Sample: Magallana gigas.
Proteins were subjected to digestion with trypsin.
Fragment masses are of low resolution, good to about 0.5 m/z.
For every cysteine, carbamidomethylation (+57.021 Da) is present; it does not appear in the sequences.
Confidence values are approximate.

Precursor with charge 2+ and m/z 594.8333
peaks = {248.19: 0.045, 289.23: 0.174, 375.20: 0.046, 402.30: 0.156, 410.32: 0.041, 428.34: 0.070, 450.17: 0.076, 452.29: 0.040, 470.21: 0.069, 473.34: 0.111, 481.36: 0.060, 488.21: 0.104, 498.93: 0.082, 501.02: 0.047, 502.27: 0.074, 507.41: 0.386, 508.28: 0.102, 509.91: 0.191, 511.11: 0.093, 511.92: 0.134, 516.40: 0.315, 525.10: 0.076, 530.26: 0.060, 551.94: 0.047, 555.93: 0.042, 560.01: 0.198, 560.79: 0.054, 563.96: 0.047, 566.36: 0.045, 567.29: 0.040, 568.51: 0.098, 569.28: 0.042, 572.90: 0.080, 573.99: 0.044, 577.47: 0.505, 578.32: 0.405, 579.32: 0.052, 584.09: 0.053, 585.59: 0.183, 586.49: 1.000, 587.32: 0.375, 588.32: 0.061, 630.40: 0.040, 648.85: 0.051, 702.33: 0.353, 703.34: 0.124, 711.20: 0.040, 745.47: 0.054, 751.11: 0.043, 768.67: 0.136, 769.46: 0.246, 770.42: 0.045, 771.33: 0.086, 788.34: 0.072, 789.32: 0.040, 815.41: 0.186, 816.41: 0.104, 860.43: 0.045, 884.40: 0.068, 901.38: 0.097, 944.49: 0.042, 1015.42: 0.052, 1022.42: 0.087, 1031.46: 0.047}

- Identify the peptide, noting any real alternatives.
  GLGTDDKTLIR, probability 99%

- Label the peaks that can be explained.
  509.91 -> y9 2+; 585.59 -> prec-H2O 2+; 901.38 -> b9; 771.33 -> b8-NH3; 502.27 -> y4; 788.34 -> b8; 884.40 -> b9-NH3; 481.36 -> y8 2+; 745.47 -> y6; 566.36 -> y10 2+; 860.43 -> y7; 944.49 -> y8-NH3; 789.32 -> b8 isotope; 630.40 -> y5

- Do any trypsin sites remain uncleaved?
  Count: 1. Location: after K7.

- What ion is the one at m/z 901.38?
  Peak m/z 901.38 -> b9: the first 9 residues (GLGTDDKTL), charge 1+.

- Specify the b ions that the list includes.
  b8 and b9.

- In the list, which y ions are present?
  y4, y5, y6, y7, y8, y9 and y10.